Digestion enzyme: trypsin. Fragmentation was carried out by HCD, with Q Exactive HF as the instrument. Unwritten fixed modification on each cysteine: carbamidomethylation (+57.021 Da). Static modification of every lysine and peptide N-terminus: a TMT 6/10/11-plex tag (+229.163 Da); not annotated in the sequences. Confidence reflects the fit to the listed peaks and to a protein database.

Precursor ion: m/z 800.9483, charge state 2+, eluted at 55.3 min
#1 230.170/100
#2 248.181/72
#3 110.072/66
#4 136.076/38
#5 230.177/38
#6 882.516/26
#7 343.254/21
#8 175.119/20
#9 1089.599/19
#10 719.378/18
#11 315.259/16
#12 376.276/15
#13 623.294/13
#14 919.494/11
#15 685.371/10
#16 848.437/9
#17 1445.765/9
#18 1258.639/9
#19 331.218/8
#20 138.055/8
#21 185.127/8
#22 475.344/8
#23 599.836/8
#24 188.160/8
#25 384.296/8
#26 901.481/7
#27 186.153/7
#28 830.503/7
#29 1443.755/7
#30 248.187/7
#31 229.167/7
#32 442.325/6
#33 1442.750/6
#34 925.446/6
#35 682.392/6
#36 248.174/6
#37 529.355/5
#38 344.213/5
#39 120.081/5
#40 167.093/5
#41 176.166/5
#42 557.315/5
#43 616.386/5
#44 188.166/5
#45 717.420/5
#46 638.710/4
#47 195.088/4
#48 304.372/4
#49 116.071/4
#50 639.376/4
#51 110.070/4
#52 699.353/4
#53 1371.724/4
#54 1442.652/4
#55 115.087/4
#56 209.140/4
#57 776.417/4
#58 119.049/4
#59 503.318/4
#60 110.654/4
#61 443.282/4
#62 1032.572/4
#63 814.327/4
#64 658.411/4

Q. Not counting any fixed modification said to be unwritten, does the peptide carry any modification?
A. Negative.

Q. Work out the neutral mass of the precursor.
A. The calculation (m/z − 1.00728) × 2 returns 1599.882 Da.

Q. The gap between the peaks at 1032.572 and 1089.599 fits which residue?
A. The two peaks differ by 57.027; this matches glycine (G), residue mass 57.021.

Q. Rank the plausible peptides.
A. ISSSDLSLGHVTR - 99%

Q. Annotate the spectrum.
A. 175.12 = y(1), 882.52 = y(8), 1258.64 = y(12), 343.25 = b(1), 719.38 = b(5), 919.49 = b(7), 1032.57 = b(8), 1089.60 = b(9), 901.48 = b(7)-H2O, 315.26 = a(1), 110.07 = imm H, 230.17 = cleaved tag

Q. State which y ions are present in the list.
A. y1, y8 and y12.

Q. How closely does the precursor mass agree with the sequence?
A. Theory gives m/z 800.9464; the error is then +2.3 ppm.

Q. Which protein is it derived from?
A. Sedoheptulokinase (SHPK, Q9UHJ6), residues 388 to 400.

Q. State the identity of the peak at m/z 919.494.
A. The signal at m/z 919.494 is annotated b(7): the first 7 residues (ISSSDLS), charge 1+.